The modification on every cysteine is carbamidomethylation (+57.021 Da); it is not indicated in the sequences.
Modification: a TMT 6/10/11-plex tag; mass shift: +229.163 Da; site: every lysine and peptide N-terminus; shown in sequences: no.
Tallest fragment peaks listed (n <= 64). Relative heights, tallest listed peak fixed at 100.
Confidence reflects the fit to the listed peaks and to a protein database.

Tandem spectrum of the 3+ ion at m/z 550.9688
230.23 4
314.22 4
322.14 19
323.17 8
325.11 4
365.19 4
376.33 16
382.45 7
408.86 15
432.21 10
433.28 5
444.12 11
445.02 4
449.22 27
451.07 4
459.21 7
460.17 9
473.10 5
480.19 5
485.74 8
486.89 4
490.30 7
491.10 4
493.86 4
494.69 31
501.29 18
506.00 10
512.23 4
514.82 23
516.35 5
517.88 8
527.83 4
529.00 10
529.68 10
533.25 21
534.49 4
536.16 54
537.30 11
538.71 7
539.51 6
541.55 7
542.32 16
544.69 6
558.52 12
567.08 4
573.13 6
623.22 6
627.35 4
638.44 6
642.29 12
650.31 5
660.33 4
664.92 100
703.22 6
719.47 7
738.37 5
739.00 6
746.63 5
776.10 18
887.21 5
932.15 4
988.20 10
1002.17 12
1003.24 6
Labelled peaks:
376.33 y1+ +K
536.16 y2+ +C
703.22 b4+
408.86 b5++ +I
444.12 b6++ +A
1002.17 b7+ +D
558.52 b8++ +I
537.30 y2+ 13C
1003.24 b7+ 13C
Interpretation: LMNDIADICK
Reliability: 90%
Calculated monoisotopic mass: 1649.8886 Da
Bond coverage: 6 of 9
Measured neutral mass: 1649.885 Da
Order not fixed by the main ion series: L1-D4

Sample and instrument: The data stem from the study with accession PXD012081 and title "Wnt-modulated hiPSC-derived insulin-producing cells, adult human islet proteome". The sample comes from Homo sapiens. Sample conditions: run type: fraction series; material: hiPSC-derived pancreatic endocrine cells and adult pancreatic islets (mixed in TMT pool); extract: basic pH reversed-phase peptide fraction. Enzyme: trypsin. Instrument: Orbitrap Fusion (fragmentation by CID). Fragment m/z values are accurate only to about 0.5.